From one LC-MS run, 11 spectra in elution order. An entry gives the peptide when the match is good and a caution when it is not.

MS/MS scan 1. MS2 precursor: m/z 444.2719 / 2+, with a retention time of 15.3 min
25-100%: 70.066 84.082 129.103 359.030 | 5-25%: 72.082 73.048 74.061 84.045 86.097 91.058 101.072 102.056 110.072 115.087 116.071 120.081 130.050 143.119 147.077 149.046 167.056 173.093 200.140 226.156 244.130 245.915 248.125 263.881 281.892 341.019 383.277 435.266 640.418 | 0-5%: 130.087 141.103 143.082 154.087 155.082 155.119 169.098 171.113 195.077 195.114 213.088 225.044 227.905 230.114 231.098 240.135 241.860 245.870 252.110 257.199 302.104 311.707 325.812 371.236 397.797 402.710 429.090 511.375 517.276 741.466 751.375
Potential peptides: no reliable match

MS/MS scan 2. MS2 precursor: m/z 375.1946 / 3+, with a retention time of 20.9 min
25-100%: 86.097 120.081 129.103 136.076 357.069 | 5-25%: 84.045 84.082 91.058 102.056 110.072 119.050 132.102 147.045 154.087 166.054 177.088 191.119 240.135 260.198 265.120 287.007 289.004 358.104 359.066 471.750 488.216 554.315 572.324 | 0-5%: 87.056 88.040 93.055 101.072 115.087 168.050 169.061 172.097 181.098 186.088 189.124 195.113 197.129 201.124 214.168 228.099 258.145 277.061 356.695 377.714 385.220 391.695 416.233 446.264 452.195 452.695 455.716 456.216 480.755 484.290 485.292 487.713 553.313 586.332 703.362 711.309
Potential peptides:
1. YEKQEGEKL: 0.95
Elemental formula: C49H78N12O18
Mass error: +5.6 ppm
Share of listed intensity explained: 30%
Protein match: General transcription and DNA repair factor IIH helicase subunit XPD (ERCC2, P18074)
Species: Homo sapiens
Fragment assignments:
mz,ion
132.102,y1
260.198,y2
446.264,y4
703.362,y6
416.233,y7 2+
480.755,y8 2+
471.750,y8-H2O 2+
265.120,a2
84.045,Imm-E-H2O
84.082,Imm-K-NH3
86.097,Imm-L/I
101.072,Imm-Q
102.056,Imm-E
136.076,Imm-Y

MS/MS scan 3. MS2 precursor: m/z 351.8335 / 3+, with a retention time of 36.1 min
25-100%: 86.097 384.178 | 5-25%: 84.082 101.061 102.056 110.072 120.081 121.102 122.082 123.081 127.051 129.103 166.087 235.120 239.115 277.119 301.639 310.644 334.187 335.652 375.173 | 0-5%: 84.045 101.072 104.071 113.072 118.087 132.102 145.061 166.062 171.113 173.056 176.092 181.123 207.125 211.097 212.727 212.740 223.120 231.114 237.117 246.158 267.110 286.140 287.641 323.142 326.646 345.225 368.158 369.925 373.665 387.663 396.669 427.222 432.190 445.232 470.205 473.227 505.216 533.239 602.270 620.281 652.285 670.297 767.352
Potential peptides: no peptide assigned

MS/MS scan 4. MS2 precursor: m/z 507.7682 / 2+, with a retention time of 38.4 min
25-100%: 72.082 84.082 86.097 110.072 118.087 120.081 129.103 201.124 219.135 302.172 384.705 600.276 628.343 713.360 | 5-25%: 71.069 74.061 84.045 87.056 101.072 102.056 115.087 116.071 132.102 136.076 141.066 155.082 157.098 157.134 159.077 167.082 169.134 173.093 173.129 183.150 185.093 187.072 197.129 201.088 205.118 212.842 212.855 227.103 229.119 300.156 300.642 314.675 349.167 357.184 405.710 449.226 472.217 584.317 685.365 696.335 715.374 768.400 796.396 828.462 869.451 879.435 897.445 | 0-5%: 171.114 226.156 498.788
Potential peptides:
1. GEISPQREV: 0.85
Elemental formula: C42H71N13O16
Mass error: +7.6 ppm
Share of listed intensity explained: 40%
Protein match: LIM domain only protein 7 (LMO7, Q8WWI1)
Species: Homo sapiens
Fragment assignments:
mz,ion
118.087,y1
628.343,y5
314.675,y5 2+
715.374,y6
828.462,y7
187.072,b2
300.156,b3
768.400,b7
384.705,b7 2+
897.445,b8
449.226,b8 2+
229.119,y2-H2O
879.435,b8-H2O
159.077,a2
869.451,a8
72.082,Imm-V
84.045,Imm-E-H2O
86.097,Imm-L/I
101.072,Imm-Q
102.056,Imm-E

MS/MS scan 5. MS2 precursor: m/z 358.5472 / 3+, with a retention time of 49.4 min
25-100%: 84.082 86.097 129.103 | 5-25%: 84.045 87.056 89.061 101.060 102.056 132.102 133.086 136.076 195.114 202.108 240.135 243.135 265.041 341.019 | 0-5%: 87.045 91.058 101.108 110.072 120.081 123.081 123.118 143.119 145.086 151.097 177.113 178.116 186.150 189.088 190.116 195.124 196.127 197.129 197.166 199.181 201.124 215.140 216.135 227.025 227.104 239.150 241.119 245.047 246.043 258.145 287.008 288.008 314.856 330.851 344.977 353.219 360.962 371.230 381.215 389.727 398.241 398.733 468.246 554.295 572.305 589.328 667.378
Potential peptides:
1. KELNSKLEL: 0.95
Elemental formula: C47H84N12O16
Mass error: +6.5 ppm
Share of listed intensity explained: 49%
Protein match: Cohesin subunit SA-2 (STAG2, Q8N3U4)
Species: Homo sapiens
Fragment assignments:
mz,ion
132.102,y1
258.145,b2
371.230,b3
572.305,b5
243.135,y2-H2O
240.135,b2-H2O
241.119,b2-NH3
353.219,b3-H2O
177.113,b3-H2O 2+
468.246,b4-NH3
554.295,b5-H2O
398.241,b7-H2O 2+
398.733,b7-NH3 2+
101.108,a1
84.045,Imm-E-H2O
84.082,Imm-K-NH3
86.097,Imm-L/I
87.056,Imm-N
102.056,Imm-E

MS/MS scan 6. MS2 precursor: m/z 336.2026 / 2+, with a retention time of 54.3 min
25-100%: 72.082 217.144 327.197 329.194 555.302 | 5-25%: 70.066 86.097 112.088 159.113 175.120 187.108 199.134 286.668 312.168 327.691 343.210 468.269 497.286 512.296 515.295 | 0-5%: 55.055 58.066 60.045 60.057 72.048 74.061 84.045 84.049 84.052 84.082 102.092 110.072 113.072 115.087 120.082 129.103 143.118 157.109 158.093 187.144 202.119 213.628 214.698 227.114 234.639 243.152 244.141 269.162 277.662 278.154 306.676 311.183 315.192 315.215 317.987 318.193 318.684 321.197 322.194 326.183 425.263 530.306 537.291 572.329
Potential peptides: unknown

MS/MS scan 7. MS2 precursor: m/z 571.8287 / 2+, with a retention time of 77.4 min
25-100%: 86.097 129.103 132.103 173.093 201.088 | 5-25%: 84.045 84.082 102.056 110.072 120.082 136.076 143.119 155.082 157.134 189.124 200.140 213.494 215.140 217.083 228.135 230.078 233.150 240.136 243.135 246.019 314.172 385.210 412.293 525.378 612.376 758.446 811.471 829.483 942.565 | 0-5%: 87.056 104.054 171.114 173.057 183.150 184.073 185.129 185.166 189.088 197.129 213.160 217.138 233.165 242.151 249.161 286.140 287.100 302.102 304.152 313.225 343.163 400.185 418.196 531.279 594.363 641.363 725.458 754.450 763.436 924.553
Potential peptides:
1. AELAKVINDGL: 0.99
Elemental formula: C50H87N13O17
Mass error: +7.5 ppm
Share of listed intensity explained: 75%
Protein match: La-related protein 1 (LARP1, Q6PKG0)
Species: Homo sapiens
Fragment assignments:
mz,ion
132.103,y1
189.124,y2
304.152,y3
418.196,y4
531.279,y5
758.446,y7
829.483,y8
942.565,y9
201.088,b2
314.172,b3
385.210,b4
612.376,b6
725.458,b7
171.114,y2-H2O
286.140,y3-H2O
400.185,y4-H2O
811.471,y8-H2O
924.553,y9-H2O
594.363,b6-H2O
173.093,a2
157.134,internal LA-CO
173.057,internal DG
185.129,internal LA
185.166,internal VI-CO
200.140,internal AK
213.160,internal VI
215.140,internal EL-CO
228.135,internal IN
230.078,internal ND
243.135,internal EL
287.100,internal NDG
313.225,internal LAK
343.163,internal IND
412.293,internal LAKV
84.045,Imm-E-H2O
84.082,Imm-K-NH3
86.097,Imm-L/I
87.056,Imm-N
102.056,Imm-E

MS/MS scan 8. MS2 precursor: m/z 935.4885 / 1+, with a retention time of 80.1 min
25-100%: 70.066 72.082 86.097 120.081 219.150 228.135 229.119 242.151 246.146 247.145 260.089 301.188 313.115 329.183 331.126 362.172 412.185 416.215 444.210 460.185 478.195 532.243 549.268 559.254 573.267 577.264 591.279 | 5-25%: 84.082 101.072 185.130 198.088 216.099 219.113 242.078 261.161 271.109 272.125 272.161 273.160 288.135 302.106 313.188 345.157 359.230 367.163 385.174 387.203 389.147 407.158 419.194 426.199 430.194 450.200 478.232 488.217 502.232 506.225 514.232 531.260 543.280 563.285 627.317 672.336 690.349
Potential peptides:
1. FVDGSAIQV: 0.95
Elemental formula: C42H66N10O14
Mass error: +5.6 ppm
Share of listed intensity explained: 50%
Protein match: SPATS2-like protein (SPATS2L, Q9NUQ6)
Species: Homo sapiens
Fragment assignments:
mz,ion
246.146,y2
359.230,y3
247.145,b2
362.172,b3
419.194,b4
506.225,b5
577.264,b6
690.349,b7
228.135,y2-H2O
488.217,b5-H2O
559.254,b6-H2O
672.336,b7-H2O
219.150,a2
478.232,a5
549.268,a6
198.088,internal GSA-H2O
216.099,internal GSA
242.078,internal DGS-H2O
260.089,internal DGS
272.125,internal VDG
272.161,internal SAI
313.188,internal AIQ
329.183,internal GSAI
331.126,internal DGSA
72.082,Imm-V
86.097,Imm-L/I
101.072,Imm-Q
120.081,Imm-F

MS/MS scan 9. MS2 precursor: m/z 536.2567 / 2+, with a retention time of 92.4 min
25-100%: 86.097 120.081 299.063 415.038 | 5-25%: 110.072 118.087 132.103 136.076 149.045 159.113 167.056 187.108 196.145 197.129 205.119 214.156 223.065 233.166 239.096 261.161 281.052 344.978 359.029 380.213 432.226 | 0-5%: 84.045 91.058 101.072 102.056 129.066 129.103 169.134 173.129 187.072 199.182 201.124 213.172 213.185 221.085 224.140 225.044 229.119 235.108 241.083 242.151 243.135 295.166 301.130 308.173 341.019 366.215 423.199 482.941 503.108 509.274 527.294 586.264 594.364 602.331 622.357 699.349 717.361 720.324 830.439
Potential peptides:
1. FLEENSFSV: 0.55
Fragment assignments:
mz,ion
118.087,y1
205.119,y2
261.161,b2
720.324,b6
187.108,y2-H2O
233.166,a2
84.045,Imm-E-H2O
86.097,Imm-L/I
102.056,Imm-E
120.081,Imm-F

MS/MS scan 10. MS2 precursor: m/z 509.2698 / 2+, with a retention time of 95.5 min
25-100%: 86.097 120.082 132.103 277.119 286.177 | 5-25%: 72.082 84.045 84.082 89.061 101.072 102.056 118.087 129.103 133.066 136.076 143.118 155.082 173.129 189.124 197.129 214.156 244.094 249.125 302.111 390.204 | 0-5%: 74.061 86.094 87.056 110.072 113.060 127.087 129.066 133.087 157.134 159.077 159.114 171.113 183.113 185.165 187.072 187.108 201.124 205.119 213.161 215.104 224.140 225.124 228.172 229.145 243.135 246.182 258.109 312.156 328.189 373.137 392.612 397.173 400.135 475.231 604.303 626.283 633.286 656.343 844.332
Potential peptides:
1. FEIVDQPGL: 0.90
Elemental formula: C47H72N10O15
Mass error: +7.1 ppm
Share of listed intensity explained: 68%
Protein match: Ataxin-7-like protein 3 (ATXN7L3, Q14CW9)
Species: Homo sapiens
Fragment assignments:
mz,ion
132.103,y1
189.124,y2
286.177,y3
277.119,b2
390.204,b3
604.303,b5
171.113,y2-H2O
249.125,a2
127.087,internal PG-CO
155.082,internal PG
185.165,internal IV-CO
187.108,internal VD-CO
213.161,internal IV
215.104,internal VD
225.124,internal EI-H2O
243.135,internal EI
244.094,internal DQ
328.189,internal IVD
72.082,Imm-V
84.045,Imm-E-H2O
86.097,Imm-L/I
101.072,Imm-Q
102.056,Imm-E
120.082,Imm-F

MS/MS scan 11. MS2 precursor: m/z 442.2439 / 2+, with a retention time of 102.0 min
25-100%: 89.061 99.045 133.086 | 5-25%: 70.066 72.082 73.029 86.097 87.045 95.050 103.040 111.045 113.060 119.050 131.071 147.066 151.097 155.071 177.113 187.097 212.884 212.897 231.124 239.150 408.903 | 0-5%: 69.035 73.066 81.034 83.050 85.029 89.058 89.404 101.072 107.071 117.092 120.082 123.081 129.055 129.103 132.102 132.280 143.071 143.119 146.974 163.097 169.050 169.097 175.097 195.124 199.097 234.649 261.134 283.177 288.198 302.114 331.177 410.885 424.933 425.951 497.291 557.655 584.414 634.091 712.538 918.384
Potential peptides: none found

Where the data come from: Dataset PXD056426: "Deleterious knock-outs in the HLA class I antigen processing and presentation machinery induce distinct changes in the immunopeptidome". Sampled organism(s): Homo sapiens. Experimental condition: strain: HAP1; material: cultured cells; extract: HLA class I immunopeptides (W6/32 immunoprecipitation). Data were acquired on peptides that had not been treated with a protease. Acquisition details: instrument Q Exactive HF, fragmentation HCD.